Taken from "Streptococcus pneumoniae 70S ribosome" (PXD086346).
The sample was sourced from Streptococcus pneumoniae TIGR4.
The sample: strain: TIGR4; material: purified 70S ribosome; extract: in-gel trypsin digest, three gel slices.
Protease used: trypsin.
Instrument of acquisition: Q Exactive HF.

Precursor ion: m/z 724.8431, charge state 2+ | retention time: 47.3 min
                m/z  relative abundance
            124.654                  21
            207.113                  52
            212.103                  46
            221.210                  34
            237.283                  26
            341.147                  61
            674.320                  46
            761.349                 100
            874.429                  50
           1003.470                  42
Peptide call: SFPNELSGGEQQR 0.90
Modifications: none
Calculated monoisotopic mass: 1447.6692 Da
Mass error: +1.7 ppm
Bond coverage: 4 of 12
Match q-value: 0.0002
Observed mass: 1447.672 Da
Residues the ladder does not order: S1-N4, G8-R13
Peak labels: 207.11 [a2], 212.10 [int PN], 341.15 [int PNE], 674.32 [y6], 761.35 [y7], 874.43 [y8], 1003.47 [y9]